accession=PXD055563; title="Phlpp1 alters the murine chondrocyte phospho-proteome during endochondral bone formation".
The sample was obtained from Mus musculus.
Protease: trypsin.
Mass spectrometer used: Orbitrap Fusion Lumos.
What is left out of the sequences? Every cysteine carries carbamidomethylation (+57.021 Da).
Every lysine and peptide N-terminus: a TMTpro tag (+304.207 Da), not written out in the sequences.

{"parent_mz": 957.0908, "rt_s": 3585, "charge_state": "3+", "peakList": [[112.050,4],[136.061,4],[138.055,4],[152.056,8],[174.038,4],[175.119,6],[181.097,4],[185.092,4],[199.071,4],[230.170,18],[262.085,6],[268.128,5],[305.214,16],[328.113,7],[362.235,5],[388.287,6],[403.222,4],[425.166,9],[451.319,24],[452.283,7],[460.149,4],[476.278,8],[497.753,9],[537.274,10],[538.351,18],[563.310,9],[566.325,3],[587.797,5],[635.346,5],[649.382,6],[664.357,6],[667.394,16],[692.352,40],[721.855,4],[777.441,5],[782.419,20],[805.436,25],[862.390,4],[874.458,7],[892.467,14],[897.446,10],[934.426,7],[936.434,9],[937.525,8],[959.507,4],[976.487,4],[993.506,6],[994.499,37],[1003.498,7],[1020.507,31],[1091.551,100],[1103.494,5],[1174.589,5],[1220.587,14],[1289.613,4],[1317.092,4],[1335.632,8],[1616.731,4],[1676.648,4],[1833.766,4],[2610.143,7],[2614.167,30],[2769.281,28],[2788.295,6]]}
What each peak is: 451.319: y1 | 538.351: y2 | 667.394: y3 | 782.419: y4 | 897.446: y5 | 994.499: y6 | 497.753: y6^2+ | 1091.551: y7 | 362.235: b1 | 476.278: b2 | 563.310: b3 | 692.352: b4 | 805.436: b5 | 892.467: b6 | 1335.632: b10 | 649.382: y3-H2O | 976.487: y6-H2O | 537.274: y7-H2O^2+ | 1174.589: y8-H3PO4 | 587.797: y8-H3PO4^2+ | 1289.613: y9-H3PO4 | 874.458: b6-H2O | 1003.498: b7-H2O | 664.357: a4 | 777.441: a5 | 262.085: NM[+15.9949] internal | 328.113: PDD internal | 425.166: PPDD internal | 305.214: whole tag
Proposed sequence: GNSELSEAENM[+15.9949]DT[+79.9663]PPDDESK
Chance of being right: 0.99
Formula: C101[13C]14H184N25[15N]4O51PS
Calculated mass: 2868.2505 Da
Mass error: +0.0 ppm
Share of listed intensity explained: 62%
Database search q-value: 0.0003
Organism: Mus musculus
Residues the ladder does not order: E7-N10, M11-T13